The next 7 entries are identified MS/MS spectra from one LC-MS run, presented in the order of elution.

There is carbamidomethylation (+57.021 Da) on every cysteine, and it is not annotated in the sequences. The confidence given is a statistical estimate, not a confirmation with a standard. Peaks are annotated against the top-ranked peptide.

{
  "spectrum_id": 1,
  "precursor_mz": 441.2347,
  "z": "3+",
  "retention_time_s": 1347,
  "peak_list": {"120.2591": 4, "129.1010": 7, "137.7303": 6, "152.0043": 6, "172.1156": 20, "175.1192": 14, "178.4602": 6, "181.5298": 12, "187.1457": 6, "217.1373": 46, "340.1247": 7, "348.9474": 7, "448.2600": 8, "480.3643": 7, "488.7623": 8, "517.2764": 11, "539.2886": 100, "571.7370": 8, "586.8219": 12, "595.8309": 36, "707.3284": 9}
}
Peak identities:
175.1192,y1
217.1373,a2
488.7623,y9(2+)
539.2886,y10(2+)
586.8219,y11-H2O(2+)
595.8309,y11(2+)
707.3284,y7
Interpretation: MITIRGGTESTR - 90%
Calculated monoisotopic mass: 1320.6820 Da | Protein's organism: Homo sapiens

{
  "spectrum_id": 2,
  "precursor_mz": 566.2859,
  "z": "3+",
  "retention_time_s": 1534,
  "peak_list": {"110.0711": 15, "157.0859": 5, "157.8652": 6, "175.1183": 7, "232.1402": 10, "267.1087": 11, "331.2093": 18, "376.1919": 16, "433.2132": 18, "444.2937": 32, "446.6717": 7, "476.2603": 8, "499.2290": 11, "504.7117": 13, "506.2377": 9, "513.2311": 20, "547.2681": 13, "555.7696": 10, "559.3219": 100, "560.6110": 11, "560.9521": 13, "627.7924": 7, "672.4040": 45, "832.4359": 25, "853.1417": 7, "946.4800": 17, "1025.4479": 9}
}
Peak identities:
110.0711,immonium H
175.1183,y1
232.1402,y2
267.1087,b2
331.2093,y3
376.1919,b6(2+)
433.2132,b7(2+)
444.2937,y4
476.2603,b4-H2O
504.7117,b8-NH3(2+)
513.2311,b8(2+)
559.3219,y5
560.6110,prec-NH3(3+)
672.4040,y6
832.4359,y7
946.4800,y8
1025.4479,b8
Interpretation: HEKVQENCIDLVGR - 99%
Calculated monoisotopic mass: 1695.8363 Da | Protein's organism: Homo sapiens

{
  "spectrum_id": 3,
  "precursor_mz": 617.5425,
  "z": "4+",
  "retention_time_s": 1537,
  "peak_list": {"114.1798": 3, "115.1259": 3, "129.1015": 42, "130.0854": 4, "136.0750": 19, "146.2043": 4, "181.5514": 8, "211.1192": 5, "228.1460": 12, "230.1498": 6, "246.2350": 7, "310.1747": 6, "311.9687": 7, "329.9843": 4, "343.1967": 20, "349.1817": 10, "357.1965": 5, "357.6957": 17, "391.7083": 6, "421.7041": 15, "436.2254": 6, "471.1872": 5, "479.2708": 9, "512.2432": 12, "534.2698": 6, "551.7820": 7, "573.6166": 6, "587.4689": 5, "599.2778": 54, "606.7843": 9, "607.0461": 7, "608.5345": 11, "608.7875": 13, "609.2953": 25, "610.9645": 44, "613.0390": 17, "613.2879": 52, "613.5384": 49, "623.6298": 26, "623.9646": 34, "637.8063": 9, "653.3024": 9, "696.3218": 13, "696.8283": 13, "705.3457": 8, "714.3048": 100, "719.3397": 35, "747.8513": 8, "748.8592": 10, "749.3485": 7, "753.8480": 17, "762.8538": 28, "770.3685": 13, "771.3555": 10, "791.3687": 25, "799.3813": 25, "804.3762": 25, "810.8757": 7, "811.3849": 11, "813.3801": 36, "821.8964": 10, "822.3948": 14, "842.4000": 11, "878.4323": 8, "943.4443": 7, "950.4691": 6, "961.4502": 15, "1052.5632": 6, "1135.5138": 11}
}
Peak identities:
136.0750,immonium Y
230.1498,TK internal
349.1817,y3
421.7041,y7(2+)
512.2432,y4
534.2698,b4
551.7820,b9(2+)
599.2778,y5
609.2953,b10(2+)
613.0390,prec-H2O(4+)
613.2879,prec-NH3(4+)
613.5384,prec-NH3(4+)+i
623.6298,b16(3+)
623.9646,b16(3+)+i
637.8063,b11(2+)
714.3048,y6
719.3397,b12(2+)
753.8480,b13-H2O(2+)
762.8538,b13(2+)
804.3762,b14-H2O(2+)
813.3801,b14(2+)
842.4000,y7
943.4443,y8
Interpretation: RDVYLSPRDDGYSTKDSYSSR - 99%
Calculated monoisotopic mass: 2466.1411 Da

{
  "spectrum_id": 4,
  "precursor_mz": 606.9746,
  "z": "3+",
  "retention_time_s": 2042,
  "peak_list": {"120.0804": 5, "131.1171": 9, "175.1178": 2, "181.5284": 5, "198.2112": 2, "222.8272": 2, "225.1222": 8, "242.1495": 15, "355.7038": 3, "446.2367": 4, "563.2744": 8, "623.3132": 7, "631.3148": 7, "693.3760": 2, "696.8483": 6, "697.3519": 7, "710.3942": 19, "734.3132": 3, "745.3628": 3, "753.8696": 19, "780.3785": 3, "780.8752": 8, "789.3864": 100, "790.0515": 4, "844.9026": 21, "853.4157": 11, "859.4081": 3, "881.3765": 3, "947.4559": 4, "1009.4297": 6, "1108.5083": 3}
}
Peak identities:
120.0804,immonium F
175.1178,y1
225.1222,b2-NH3
242.1495,b2
446.2367,y4
623.3132,y11(2+)
631.3148,y6
696.8483,y12(2+)
697.3519,y12(2+)+i
753.8696,y13(2+)
780.3785,y14-H2O(2+)
780.8752,y14-NH3(2+)
789.3864,y14(2+)
844.9026,y15-NH3(2+)
853.4157,y15(2+)
Interpretation: LQANFTIREDANPSSR - 99%
Calculated monoisotopic mass: 1817.9020 Da | Protein's organism: Homo sapiens

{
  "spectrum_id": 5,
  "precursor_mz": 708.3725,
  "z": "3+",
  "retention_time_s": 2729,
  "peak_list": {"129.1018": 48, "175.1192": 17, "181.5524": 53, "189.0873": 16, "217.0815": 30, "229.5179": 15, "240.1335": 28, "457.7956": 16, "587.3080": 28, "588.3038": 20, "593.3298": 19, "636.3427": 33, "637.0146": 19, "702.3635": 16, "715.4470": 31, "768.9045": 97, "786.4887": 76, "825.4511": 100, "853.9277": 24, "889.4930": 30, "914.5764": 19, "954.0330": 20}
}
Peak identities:
175.1192,y1
189.0873,a2
217.0815,b2
457.7956,y8(2+)
587.3080,b5
593.3298,y16(3+)
636.3427,y17(3+)
702.3635,prec-H2O(3+)
715.4470,y6
768.9045,y14(2+)
786.4887,y7
825.4511,y15(2+)
889.4930,y16(2+)
914.5764,y8
954.0330,y17(2+)
Interpretation: SEEKISDSEGFKANLSLLR - 90%
Calculated monoisotopic mass: 2122.0906 Da | Protein's organism: Homo sapiens

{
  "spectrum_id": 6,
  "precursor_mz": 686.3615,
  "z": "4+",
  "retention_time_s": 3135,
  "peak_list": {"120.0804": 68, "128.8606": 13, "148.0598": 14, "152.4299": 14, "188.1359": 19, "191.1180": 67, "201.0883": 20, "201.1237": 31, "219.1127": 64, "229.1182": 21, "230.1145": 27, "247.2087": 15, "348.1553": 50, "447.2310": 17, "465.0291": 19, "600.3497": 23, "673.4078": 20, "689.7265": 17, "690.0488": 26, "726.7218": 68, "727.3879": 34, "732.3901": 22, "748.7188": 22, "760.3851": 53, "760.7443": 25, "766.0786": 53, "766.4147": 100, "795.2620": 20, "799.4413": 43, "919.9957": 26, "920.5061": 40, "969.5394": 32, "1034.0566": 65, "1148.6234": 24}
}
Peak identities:
120.0804,immonium F
191.1180,a2
201.0883,AE internal
201.1237,VT internal
219.1127,b2
229.1182,EV internal
230.1145,TQ internal
348.1553,b3
447.2310,b4
600.3497,y6
732.3901,y20(3+)
760.3851,y7
766.0786,y21(3+)
766.4147,y21(3+)+i
919.9957,y17(2+)
969.5394,y18(2+)
1034.0566,y19(2+)
1148.6234,y21(2+)
Interpretation: FAEVTQEVEVARPVDKAICGLTPGR - 90%
Calculated monoisotopic mass: 2741.4170 Da | Protein's organism: Homo sapiens

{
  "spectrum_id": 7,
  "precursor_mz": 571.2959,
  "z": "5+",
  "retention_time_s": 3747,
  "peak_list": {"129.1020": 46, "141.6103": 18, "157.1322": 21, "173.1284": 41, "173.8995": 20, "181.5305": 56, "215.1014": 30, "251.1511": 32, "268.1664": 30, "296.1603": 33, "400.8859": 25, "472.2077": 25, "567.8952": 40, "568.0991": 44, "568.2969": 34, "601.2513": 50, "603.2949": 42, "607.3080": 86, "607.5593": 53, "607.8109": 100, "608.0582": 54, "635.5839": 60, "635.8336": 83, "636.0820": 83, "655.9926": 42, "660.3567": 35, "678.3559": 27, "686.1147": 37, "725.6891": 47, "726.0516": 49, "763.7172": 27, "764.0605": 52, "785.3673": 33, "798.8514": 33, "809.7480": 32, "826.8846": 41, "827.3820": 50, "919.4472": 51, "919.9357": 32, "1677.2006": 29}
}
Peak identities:
215.1014,b2
296.1603,b3-H2O
472.2077,y3
567.8952,prec-NH3(5+)
568.0991,prec-NH3(5+)+i
568.2969,prec-NH3(5+)+2i
601.2513,y4
603.2949,y9(2+)
660.3567,b6-H2O
678.3559,b6
763.7172,y19(3+)
785.3673,y6
826.8846,y13(2+)
827.3820,y13(2+)+i
Interpretation: [Acetyl]-ATVIHNPLKALGDQFYKEAIEHCR - 90%
Calculated monoisotopic mass: 2851.4439 Da | Protein's organism: Homo sapiens

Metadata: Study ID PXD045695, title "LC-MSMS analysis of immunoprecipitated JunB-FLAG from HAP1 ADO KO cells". The origin of the sample is Homo sapiens. Experimental condition: strain: HAP1; material: cells; genotype: ADO knockout, transfected with JUNB-FLAG plasmid; health: chronic myelogenous leukemia derived cell line; treatment: non-targeting control siRNA; dose: 25 nM siRNA; medium: IMDM; extract: JUNB-FLAG immunoprecipitation (Flag-Trap), Arg-C digest. Mass spectrometer Orbitrap Eclipse, fragmentation HCD.